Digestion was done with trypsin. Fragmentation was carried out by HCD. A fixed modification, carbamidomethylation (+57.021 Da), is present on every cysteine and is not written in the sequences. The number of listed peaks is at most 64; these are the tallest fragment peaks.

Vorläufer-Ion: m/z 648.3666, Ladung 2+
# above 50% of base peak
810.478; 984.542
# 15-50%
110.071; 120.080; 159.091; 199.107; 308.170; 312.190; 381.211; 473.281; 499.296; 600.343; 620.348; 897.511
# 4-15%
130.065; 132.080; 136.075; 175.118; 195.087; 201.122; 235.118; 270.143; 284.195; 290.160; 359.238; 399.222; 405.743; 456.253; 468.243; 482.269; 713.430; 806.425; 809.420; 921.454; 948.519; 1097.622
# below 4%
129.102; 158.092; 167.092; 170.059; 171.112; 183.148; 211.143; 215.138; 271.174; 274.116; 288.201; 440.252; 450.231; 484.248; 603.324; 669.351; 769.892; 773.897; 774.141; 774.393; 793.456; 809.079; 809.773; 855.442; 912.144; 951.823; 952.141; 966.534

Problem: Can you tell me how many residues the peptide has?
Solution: Its length is 12 residues.

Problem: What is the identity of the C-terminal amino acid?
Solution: R, arginine.

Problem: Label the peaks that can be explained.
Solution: 158.09: y1-NH3 | 171.11: a2 | 175.12: y1 | 183.15: int. PL-CO | 199.11: b2 | 201.12: int. LS | 211.14: int. PL | 215.14: int. LT | 284.20: a3 | 312.19: b3 | 381.21: b4-H2O | 399.22: b4 | 405.74: y7++ | 440.25: y8-H2O++ | 468.24: b5-H2O | 482.27: y4-NH3 | 499.30: y4 | 600.34: y5 | 713.43: y6 | 793.46: y7-NH3 | 810.48: y7 | 897.51: y8 | 966.53: y9-H2O | 984.54: y9 | 1097.62: y10

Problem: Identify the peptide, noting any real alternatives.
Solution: (ac)-GVLSSPLTPLNR
Chance of being right: 95%